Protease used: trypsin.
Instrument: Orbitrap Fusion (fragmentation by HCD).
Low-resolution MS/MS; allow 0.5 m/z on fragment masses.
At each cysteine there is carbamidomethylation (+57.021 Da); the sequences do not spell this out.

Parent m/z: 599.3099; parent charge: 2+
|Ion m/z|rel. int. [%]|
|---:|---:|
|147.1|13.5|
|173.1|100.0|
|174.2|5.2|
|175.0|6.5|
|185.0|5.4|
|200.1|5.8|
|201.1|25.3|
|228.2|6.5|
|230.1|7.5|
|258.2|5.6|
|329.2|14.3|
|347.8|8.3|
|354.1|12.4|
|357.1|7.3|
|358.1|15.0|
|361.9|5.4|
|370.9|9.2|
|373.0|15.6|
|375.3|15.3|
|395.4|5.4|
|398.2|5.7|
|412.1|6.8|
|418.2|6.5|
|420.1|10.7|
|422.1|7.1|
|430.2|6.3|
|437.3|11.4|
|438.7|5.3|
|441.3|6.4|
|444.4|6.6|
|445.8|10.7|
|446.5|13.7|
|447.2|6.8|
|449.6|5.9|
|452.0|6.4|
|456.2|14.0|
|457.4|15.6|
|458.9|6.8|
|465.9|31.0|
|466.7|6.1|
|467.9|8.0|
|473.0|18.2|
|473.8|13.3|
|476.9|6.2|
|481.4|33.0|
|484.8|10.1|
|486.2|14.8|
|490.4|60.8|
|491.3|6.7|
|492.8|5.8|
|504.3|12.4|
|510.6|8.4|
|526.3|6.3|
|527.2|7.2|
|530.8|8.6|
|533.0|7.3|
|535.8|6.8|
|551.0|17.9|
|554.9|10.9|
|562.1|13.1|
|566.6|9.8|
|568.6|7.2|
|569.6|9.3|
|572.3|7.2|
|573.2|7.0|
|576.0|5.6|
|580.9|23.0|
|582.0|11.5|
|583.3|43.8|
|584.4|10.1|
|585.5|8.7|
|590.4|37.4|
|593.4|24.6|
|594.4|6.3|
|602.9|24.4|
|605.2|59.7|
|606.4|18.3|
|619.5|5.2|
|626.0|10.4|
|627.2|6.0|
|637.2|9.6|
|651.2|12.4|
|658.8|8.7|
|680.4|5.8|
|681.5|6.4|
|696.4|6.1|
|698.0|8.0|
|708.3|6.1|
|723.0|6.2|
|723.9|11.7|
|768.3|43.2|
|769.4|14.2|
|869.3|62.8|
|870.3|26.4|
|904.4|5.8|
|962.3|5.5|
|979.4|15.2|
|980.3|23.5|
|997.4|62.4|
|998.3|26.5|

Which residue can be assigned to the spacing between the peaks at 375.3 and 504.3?
The match is glutamate (E): gap 129.0, residue mass 129.0.

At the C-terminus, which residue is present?
R (arginine).

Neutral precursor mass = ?
In daltons, 1196.605, from (m/z − 1.00728) × 2.

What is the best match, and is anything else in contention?
#1 SIQTYTESIR | 99%

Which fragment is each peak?
- a2, 173.1
- y1, 175.0
- b2, 201.1
- b3, 329.2
- y3-H2O, 357.1
- y3-NH3, 358.1
- y3, 375.3
- b4-H2O, 412.1
- b4, 430.2
- y4-H2O, 486.2
- y8-H2O++, 490.4
- y4, 504.3
- precursor-H2O++, 590.4
- y5, 605.2
- y6, 768.3
- y6 M+1, 769.4
- y7, 869.3
- y7 M+1, 870.3
- y8, 997.4
- y8 M+1, 998.3

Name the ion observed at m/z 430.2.
m/z 430.2 is assigned as b4, that is, the first 4 residues (SIQT), charge 1+.

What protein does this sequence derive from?
GTPase Der (der, D6GPW0), residues 305 to 314.